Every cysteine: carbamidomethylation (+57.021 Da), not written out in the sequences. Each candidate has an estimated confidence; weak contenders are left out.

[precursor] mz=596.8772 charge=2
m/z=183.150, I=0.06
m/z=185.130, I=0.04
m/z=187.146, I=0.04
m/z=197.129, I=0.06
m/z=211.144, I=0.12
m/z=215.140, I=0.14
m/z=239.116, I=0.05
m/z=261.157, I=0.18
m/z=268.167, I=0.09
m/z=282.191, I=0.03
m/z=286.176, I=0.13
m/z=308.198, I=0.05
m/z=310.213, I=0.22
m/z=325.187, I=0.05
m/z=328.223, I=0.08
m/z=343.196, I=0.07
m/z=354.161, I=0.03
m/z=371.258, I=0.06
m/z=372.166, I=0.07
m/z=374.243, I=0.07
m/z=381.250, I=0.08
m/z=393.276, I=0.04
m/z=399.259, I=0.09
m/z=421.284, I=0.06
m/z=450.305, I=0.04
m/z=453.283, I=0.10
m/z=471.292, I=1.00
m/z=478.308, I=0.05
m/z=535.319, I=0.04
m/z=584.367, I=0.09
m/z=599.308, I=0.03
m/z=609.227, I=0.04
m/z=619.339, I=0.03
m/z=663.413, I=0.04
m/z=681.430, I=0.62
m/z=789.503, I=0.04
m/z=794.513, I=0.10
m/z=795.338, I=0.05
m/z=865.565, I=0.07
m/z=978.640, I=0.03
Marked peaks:
| m/z | ion |
|---|---|
| 261.157 | y3 +GGK |
| 374.243 | y4 +L |
| 471.292 | y5 +P |
| 584.367 | y6 +L |
| 681.430 | y7 +P |
| 794.513 | y8 +I |
| 865.565 | y9 +A |
| 978.640 | y10 +I |
| 215.140 | b2 +LT |
| 328.223 | b3 +I |
| 399.259 | b4 +A |
| 197.129 | b2-H2O |
| 310.213 | b3-H2O |
| 381.250 | b4-H2O |
| 187.146 | a2 |
| 183.150 | int. IP-CO |
| 185.130 | int. IA |
| 211.144 | int. IP |
| 268.167 | int. PLG |
| 286.176 | int. TIA |
| 308.198 | int. PLP |
| 325.187 | int. PLGG |
| 421.284 | int. IPLP |
ID: LTIAIPLPLGGK
Match probability: 99%
Calculated mass: 1191.7591 Da
Error: -16.1 ppm
Share of listed intensity explained: 81%
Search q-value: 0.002
Neutral mass: 1191.740 Da
Order not shown by the fragments: L1-T2, G10-K12

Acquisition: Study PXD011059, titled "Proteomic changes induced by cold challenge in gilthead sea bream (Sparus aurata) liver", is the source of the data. The material is from Sparus aurata. Recorded for this sample: material: liver (pool of three fish); time: t1 (end of 4-week cooling to 11 °C); medium: experimental feed formulation; setting: recirculating aquaculture system tanks; extract: urea/thiourea/CHAPS protein extract, filter-aided tryptic digest. The protein sample was treated with trypsin for digestion. The experiment used Q-Tof Ultima as its mass spectrometer.